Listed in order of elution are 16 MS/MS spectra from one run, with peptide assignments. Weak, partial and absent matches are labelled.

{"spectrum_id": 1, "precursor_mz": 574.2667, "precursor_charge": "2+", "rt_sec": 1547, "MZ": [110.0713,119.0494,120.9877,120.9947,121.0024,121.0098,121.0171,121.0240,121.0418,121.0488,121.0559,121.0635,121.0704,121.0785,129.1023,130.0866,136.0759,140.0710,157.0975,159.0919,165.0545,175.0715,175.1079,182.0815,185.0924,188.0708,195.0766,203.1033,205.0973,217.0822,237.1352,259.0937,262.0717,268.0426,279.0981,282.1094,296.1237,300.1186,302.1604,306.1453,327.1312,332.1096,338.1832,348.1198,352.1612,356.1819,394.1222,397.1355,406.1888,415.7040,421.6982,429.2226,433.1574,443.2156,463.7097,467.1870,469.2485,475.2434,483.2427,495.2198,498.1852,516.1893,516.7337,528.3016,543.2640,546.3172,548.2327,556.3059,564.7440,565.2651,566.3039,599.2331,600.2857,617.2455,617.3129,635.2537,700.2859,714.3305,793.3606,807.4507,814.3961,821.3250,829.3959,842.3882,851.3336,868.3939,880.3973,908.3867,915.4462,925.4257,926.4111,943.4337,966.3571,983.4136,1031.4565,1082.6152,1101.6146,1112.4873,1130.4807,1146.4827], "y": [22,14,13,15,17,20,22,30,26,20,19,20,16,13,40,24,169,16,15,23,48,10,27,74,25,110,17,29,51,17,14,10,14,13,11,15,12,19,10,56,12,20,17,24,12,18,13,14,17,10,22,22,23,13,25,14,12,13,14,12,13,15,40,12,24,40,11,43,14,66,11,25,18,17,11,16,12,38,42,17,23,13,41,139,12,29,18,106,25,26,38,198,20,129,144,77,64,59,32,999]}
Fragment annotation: 205.0973 [y1], 306.1453 [y2], 429.2226 [b4], 543.2640 [b5], 600.2857 [b6], 714.3305 [b7], 842.3882 [b8], 421.6982 [b8 2+], 943.4337 [b9], 925.4257 [b9-H2O], 926.4111 [b9-NH3], 463.7097 [b9-NH3 2+], 814.3961 [a8], 915.4462 [a9], 565.2651 [precursor-H2O 2+], 159.0919 [immonium W]
Candidate peptides:
1. RSGQNGNQTW: 95%
Intensity explained: 19%; Neutral mass: 1146.519 Da

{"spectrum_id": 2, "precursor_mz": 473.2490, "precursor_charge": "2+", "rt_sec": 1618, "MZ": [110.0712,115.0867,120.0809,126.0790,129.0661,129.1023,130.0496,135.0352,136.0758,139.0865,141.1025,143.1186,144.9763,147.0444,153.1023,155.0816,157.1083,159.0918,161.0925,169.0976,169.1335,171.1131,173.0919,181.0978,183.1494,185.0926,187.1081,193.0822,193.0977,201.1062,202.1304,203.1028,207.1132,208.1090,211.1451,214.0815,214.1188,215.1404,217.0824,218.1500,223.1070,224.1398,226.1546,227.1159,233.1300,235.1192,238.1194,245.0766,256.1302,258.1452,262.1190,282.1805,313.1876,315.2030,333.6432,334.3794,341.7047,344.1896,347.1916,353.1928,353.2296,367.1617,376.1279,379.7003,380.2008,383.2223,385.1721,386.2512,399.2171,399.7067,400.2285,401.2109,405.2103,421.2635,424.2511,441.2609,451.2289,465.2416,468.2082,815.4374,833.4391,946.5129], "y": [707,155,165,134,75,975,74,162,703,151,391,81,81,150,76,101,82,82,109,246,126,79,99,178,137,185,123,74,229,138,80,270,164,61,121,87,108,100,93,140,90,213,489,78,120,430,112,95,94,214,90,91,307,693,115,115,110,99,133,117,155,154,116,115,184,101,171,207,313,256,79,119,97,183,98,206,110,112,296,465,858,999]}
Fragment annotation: nothing assigned
Candidate peptides: unidentified
Neutral mass: 944.483 Da

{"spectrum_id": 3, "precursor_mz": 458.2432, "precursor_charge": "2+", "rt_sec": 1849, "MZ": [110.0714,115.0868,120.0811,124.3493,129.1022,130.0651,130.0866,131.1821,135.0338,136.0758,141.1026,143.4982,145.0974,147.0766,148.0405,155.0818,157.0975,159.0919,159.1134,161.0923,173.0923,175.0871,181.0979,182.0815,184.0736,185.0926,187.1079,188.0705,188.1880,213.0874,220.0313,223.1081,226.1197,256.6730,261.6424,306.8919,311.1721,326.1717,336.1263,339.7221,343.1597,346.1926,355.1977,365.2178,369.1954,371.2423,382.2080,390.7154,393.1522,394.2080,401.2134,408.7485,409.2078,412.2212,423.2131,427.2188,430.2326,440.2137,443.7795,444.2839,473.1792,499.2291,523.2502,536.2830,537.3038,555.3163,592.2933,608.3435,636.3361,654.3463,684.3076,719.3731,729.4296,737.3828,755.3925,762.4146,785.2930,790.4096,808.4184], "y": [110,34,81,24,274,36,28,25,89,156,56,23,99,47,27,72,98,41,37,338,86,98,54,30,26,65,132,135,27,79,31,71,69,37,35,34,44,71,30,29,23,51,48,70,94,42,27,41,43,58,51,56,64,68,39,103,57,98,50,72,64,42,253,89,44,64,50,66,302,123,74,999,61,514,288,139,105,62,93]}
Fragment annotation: 161.0923 [y2], 213.0874 [b2], 326.1717 [b3], 427.2188 [b4], 654.3463 [b6], 755.3925 [b7], 409.2078 [b4-H2O], 523.2502 [b5-H2O], 636.3361 [b6-H2O], 737.3828 [b7-H2O], 808.4184 [b8-H2O], 185.0926 [a2], 430.2326 [int TNIT]
Candidate peptides:
1. DPLTNITAA: 85%
Intensity explained: 31%; Neutral mass: 914.472 Da

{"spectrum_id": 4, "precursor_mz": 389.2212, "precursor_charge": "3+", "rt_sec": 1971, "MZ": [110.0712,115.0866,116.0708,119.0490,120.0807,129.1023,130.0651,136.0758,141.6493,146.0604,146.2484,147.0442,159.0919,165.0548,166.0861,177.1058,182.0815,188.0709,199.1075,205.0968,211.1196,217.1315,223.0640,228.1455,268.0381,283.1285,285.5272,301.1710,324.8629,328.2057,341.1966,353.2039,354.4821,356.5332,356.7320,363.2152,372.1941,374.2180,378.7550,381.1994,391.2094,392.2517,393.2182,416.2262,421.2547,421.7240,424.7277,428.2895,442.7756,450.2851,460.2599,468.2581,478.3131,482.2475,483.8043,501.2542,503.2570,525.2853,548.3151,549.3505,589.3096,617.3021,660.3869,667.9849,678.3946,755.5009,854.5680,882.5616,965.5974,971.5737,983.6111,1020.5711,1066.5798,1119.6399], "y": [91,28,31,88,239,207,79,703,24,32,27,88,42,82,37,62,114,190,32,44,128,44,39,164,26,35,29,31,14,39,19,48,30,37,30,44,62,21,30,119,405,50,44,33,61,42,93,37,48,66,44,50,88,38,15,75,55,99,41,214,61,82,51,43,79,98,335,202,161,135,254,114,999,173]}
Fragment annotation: 421.2547 [y3], 549.3505 [y4], 678.3946 [y5], 228.1455 [b2], 391.2094 [b3], 617.3021 [b5], 660.3869 [y5-H2O], 211.1196 [b2-NH3], 363.2152 [a3], 589.3096 [a5], 120.0807 [immonium F], 136.0758 [immonium Y]
Candidate peptides:
1. ARYPEKRFV: 95%
Intensity explained: 29%; Neutral mass: 1164.642 Da

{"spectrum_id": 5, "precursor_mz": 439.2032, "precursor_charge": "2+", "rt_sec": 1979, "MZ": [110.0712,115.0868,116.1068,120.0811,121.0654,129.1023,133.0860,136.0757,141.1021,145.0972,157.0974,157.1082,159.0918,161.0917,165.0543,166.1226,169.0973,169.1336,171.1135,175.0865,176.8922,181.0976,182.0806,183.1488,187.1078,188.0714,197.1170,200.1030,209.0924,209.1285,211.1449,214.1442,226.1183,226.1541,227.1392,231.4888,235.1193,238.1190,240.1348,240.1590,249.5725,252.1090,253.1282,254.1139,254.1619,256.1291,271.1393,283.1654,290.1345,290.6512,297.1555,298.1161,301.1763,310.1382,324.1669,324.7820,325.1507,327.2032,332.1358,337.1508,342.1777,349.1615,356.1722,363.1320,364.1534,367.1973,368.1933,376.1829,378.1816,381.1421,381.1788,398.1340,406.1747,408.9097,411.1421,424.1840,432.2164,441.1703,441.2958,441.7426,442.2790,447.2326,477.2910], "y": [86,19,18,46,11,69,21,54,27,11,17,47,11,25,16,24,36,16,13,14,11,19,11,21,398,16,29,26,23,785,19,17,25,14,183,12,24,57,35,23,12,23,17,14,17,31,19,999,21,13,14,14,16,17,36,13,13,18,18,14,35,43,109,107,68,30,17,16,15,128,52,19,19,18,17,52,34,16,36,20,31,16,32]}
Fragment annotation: nothing assigned
Candidate peptides: no confident match
Neutral mass: 876.392 Da

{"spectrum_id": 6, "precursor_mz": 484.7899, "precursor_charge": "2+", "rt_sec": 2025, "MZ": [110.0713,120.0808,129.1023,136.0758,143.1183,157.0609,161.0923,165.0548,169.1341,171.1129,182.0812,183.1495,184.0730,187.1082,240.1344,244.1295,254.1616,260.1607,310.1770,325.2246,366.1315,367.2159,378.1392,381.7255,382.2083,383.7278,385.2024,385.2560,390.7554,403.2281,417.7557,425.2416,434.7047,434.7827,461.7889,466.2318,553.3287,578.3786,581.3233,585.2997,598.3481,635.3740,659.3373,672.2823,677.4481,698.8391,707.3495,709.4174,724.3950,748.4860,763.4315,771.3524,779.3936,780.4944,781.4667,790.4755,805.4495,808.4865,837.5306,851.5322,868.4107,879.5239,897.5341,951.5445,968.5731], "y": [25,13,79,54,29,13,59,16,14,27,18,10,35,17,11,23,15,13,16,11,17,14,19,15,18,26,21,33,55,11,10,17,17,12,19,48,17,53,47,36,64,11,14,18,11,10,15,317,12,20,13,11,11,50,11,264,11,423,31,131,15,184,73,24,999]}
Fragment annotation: 161.0923 [y2], 260.1607 [y3], 837.5306 [y8], 385.2024 [b3], 581.3233 [b5], 709.4174 [b6], 808.4865 [b7], 879.5239 [b8], 790.4755 [b7-H2O], 553.3287 [a5], 780.4944 [a7], 851.5322 [a8], 968.5731 [precursor], 325.2246 [int PVK], 578.3786 [int PRPVK], 677.4481 [int PRPVKV]
Candidate peptides:
1. MPRPVKVAA: 95%
Intensity explained: 70%; Neutral mass: 967.565 Da

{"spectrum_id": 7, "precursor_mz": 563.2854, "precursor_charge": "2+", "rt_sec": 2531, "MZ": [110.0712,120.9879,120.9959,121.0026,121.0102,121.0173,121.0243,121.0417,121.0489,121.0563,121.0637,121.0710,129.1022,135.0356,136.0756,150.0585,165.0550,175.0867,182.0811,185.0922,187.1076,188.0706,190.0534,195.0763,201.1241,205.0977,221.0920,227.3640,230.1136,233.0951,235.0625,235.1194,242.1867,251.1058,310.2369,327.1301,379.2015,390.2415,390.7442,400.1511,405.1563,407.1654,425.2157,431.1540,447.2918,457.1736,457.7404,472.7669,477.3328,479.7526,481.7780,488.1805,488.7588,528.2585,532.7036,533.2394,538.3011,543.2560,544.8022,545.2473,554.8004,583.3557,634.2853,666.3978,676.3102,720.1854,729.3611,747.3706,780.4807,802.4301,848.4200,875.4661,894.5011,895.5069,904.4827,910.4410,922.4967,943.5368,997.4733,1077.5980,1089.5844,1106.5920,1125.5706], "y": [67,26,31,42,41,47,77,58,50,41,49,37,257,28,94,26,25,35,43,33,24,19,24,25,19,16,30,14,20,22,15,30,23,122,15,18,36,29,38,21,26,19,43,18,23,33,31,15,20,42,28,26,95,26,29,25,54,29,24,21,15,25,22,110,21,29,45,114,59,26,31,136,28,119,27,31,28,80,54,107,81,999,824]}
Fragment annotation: 150.0585 [y1], 251.1058 [y2], 379.2015 [y3], 910.4410 [y8], 997.4733 [y9], 533.2394 [b5], 634.2853 [b6], 747.3706 [b7], 875.4661 [b8], 488.7588 [b9 2+], 233.0951 [y2-H2O], 729.3611 [b7-H2O], 479.7526 [b9-H2O 2+], 1125.5706 [precursor]
Candidate peptides:
1. KSMDATLKTM: 90%
Intensity explained: 30%; Neutral mass: 1124.556 Da

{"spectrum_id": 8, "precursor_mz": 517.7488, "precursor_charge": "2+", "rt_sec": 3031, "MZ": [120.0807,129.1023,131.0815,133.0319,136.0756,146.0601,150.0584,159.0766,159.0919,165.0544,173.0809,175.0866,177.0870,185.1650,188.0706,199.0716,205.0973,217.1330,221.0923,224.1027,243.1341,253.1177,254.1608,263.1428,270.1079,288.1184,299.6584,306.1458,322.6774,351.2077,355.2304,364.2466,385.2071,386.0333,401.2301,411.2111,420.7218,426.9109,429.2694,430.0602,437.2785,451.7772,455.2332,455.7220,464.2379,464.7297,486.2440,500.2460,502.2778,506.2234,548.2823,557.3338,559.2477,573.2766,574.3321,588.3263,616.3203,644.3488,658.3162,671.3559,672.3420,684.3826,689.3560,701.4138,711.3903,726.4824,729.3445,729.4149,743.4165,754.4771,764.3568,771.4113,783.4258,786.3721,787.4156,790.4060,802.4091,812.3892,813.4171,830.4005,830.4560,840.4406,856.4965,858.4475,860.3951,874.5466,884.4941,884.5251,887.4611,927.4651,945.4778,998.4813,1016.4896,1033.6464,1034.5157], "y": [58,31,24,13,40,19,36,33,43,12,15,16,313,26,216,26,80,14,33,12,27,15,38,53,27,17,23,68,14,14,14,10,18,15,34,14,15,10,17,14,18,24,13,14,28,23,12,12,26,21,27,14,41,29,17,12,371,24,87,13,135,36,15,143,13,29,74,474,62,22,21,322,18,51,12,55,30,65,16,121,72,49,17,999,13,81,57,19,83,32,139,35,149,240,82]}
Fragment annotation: 205.0973 [y1], 306.1458 [y2], 159.0766 [b2], 559.2477 [b5], 658.3162 [b6], 830.4005 [b8], 812.3892 [b8-H2O], 131.0815 [a2], 802.4091 [a8], 159.0919 [immonium W]
Candidate peptides:
1. SAREDVATW: 90%
Intensity explained: 10%; Neutral mass: 1033.483 Da
Looks chimeric with: RPFTNLESA (2+), giving 177.0870 [y2], 254.1608 [b2], 401.2301 [b3], 502.2778 [b4], 616.3203 [b5], 858.4475 [b7], 945.4778 [b8]

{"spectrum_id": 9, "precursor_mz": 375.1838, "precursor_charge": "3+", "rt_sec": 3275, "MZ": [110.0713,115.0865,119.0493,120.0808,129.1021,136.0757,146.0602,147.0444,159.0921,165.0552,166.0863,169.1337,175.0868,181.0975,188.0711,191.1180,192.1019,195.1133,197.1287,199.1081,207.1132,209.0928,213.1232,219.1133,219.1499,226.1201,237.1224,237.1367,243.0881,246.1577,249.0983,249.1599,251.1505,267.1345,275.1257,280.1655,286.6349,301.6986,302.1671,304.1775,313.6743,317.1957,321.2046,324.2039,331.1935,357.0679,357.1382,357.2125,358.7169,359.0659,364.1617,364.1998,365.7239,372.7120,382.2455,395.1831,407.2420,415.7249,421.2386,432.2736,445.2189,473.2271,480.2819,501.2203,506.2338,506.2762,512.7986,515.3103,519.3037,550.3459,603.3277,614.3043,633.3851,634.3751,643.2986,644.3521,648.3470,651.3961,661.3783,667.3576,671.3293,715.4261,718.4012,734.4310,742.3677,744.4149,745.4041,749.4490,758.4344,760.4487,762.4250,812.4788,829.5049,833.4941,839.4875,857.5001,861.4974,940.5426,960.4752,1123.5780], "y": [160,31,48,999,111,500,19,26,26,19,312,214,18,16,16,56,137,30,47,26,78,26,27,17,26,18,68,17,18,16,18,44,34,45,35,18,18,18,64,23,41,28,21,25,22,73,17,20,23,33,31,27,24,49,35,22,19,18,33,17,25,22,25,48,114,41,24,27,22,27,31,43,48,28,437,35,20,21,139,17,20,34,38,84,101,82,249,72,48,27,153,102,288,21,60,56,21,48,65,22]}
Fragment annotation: 246.1577 [y2], 506.2338 [y4], 643.2986 [y5], 742.3677 [y6], 445.2189 [y7 2+], 960.4752 [y8], 364.1617 [b3-H2O], 207.1132 [a2], 110.0713 [immonium H], 120.0808 [immonium F], 136.0757 [immonium Y]
Candidate peptides:
1. YAFVHMERA: 95%
Intensity explained: 37%; Neutral mass: 1122.530 Da

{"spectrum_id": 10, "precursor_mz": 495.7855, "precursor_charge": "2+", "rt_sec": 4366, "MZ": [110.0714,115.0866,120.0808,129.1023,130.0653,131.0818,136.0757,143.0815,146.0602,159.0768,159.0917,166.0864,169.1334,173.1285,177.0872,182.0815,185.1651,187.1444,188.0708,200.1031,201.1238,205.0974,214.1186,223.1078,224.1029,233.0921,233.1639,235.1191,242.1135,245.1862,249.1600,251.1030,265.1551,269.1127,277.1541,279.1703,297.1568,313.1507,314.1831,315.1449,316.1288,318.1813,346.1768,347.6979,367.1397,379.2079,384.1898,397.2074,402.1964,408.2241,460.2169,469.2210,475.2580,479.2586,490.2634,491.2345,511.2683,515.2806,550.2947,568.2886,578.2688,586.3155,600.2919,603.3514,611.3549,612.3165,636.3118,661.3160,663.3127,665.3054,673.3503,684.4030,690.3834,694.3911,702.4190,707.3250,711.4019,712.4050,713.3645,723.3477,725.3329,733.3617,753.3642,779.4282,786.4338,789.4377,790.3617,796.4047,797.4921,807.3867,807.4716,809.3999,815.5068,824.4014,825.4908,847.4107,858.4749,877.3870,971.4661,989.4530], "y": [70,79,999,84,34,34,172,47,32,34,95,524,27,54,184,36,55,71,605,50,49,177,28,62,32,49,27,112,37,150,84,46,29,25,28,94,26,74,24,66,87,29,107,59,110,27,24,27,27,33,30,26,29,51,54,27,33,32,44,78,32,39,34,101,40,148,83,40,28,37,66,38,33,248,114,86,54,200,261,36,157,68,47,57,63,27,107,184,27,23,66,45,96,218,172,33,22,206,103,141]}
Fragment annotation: 166.0864 [y1], 279.1703 [y2], 314.1831 [b3], 611.3549 [b6], 712.4050 [b7], 825.4908 [b8], 297.1568 [b3-NH3], 694.3911 [b7-H2O], 347.6979 [b7-H2O 2+], 807.4716 [b8-H2O], 684.4030 [a7], 797.4921 [a8], 313.1507 [int NPT], 384.1898 [int ANPT], 120.0808 [immonium F]
Candidate peptides:
1. KANPTVTLF: 65%
Neutral mass: 989.556 Da

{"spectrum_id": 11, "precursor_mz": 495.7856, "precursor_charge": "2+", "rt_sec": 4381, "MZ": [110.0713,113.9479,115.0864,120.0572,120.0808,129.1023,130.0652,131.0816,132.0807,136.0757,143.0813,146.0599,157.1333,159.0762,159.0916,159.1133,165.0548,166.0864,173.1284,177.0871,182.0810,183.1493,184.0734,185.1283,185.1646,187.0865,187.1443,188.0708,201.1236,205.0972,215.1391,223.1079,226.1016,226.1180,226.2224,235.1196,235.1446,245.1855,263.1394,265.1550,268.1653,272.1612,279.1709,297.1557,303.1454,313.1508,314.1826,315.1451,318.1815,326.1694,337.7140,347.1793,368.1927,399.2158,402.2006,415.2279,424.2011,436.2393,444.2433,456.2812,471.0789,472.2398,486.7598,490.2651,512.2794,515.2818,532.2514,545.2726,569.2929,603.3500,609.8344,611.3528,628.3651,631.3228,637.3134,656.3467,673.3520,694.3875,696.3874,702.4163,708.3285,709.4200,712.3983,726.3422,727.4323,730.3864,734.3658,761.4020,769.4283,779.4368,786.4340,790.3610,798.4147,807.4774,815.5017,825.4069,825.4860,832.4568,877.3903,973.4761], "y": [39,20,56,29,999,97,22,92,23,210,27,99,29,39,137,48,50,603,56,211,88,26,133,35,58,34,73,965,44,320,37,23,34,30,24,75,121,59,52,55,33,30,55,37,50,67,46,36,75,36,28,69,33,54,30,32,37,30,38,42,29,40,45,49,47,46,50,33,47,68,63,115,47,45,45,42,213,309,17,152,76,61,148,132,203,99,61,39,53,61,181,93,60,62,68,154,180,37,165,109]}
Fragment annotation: 166.0864 [y1], 279.1709 [y2], 314.1826 [b3], 512.2794 [b5], 611.3528 [b6], 712.3983 [b7], 825.4860 [b8], 297.1557 [b3-NH3], 694.3875 [b7-H2O], 807.4774 [b8-H2O], 313.1508 [int NPT], 120.0808 [immonium F]
Candidate peptides:
1. KANPTVTLF: 90%
Intensity explained: 28%; Neutral mass: 989.557 Da

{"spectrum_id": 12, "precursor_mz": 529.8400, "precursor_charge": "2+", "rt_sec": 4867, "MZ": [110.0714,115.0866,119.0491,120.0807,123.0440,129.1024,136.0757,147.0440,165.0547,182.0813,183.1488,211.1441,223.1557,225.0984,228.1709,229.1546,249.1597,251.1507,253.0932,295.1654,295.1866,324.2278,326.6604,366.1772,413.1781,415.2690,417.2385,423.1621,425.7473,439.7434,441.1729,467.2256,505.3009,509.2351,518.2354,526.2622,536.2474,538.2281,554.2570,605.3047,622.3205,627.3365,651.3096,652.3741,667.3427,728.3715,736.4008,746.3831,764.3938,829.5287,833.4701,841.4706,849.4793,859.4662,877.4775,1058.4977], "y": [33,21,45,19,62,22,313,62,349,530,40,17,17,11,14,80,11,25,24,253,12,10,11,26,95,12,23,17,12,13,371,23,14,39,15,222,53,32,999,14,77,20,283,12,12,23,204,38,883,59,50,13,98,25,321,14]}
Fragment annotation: nothing assigned
Candidate peptides: no reliable match
Neutral mass: 1057.665 Da

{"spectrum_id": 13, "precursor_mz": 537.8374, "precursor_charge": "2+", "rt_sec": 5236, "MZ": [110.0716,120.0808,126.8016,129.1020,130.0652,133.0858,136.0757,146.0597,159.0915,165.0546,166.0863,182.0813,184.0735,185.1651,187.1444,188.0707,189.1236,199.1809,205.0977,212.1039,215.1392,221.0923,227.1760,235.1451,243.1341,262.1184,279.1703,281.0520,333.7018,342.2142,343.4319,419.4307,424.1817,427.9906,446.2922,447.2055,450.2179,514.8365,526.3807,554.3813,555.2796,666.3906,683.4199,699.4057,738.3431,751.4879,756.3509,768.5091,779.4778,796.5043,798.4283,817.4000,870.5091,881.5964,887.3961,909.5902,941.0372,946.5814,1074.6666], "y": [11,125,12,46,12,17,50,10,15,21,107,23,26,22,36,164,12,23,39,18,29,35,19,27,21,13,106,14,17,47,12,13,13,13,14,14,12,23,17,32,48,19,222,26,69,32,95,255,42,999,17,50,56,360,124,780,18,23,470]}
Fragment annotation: 166.0863 [y1], 279.1703 [y2], 946.5814 [y8], 554.3813 [b5], 683.4199 [b6], 342.2142 [b6 2+], 796.5043 [b7], 909.5902 [b8], 666.3906 [b6-NH3], 333.7018 [b6-NH3 2+], 779.4778 [b7-NH3], 446.2922 [b8-H2O 2+], 526.3807 [a5], 768.5091 [a7], 881.5964 [a8], 1074.6666 [precursor], 199.1809 [int IL-CO], 215.1392 [int IE-CO], 227.1760 [int IL], 243.1341 [int IE], 120.0808 [immonium F]
Candidate peptides:
1. KGRVIEILF: 90%
Intensity explained: 75%; Neutral mass: 1073.660 Da

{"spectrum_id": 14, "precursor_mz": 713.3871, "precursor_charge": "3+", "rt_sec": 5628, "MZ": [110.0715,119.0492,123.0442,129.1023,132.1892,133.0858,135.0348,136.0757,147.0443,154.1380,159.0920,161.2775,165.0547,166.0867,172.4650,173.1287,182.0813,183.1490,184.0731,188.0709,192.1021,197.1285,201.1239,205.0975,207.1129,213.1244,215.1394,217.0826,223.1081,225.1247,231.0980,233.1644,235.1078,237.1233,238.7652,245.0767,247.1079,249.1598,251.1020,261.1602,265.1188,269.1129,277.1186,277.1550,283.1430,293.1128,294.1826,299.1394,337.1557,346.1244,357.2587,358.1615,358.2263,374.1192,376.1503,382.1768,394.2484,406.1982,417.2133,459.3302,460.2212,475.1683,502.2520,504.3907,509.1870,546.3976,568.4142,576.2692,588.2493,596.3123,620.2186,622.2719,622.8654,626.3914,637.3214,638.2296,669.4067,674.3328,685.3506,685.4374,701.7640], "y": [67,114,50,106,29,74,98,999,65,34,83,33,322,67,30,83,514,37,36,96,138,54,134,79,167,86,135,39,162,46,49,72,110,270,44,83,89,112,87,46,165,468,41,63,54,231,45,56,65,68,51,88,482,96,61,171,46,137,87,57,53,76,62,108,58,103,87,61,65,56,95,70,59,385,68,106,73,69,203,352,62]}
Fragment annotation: nothing assigned
Candidate peptides: none found
Neutral mass: 2137.139 Da

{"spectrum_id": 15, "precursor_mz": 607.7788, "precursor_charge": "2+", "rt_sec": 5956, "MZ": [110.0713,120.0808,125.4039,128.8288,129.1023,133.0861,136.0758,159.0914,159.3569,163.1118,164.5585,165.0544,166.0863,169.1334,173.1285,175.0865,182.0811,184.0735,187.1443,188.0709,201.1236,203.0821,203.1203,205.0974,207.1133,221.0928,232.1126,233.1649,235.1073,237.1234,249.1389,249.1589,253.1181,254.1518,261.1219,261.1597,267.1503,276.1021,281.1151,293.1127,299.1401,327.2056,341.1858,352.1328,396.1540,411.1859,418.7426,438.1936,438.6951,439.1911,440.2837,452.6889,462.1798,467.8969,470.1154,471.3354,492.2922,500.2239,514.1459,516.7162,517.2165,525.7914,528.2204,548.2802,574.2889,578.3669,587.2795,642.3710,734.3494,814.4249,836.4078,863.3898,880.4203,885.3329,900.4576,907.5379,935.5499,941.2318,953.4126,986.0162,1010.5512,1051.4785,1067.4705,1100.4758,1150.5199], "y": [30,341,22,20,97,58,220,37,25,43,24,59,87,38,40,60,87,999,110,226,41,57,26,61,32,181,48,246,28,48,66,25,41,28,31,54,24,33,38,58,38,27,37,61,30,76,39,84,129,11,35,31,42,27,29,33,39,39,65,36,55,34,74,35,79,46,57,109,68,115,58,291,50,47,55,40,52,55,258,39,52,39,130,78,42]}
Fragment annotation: 166.0863 [y1], 281.1151 [y2], 1051.4785 [y8], 548.2802 [b4], 734.3494 [b5], 863.3898 [b6], 516.7162 [b8-NH3 2+], 120.0808 [immonium F], 136.0758 [immonium Y], 159.0914 [immonium W]
Candidate peptides:
1. YRVEWEADF: 75%
Neutral mass: 1213.543 Da

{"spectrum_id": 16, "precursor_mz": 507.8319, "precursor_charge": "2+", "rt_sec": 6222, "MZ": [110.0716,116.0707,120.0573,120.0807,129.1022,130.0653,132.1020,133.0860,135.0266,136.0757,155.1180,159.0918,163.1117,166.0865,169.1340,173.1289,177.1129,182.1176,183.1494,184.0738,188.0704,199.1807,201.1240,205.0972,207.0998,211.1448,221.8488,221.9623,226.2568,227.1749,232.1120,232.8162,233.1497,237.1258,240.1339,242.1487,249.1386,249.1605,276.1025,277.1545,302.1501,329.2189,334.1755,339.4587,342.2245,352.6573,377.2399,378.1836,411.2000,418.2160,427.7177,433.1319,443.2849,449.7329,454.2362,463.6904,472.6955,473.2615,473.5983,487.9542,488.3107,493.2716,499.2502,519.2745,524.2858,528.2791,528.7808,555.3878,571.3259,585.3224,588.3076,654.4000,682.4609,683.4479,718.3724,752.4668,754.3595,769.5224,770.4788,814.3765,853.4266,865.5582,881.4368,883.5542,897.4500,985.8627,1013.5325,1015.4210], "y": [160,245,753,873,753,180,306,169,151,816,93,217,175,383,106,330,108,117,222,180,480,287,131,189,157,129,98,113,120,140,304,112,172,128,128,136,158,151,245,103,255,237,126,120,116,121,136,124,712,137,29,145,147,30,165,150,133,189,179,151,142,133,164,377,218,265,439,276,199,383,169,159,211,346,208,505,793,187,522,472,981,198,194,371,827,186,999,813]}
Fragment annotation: 132.1020 [y1], 329.2189 [b3], 555.3878 [b5], 683.4479 [b6], 342.2245 [b6 2+], 770.4788 [b7], 883.5542 [b8], 227.1749 [y2-H2O], 752.4668 [b7-H2O], 865.5582 [b8-H2O]
Candidate peptides:
1. KSILLQSLI: 70%
Neutral mass: 1013.649 Da

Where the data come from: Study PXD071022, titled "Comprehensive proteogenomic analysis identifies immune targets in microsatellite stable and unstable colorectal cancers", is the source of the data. The material is from Homo sapiens. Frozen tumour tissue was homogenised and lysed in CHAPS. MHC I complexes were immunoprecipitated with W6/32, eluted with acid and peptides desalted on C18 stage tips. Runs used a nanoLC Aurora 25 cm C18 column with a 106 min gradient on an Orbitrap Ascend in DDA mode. No protease step here; the peptides were measured undigested. The measurements were made on Orbitrap Ascend.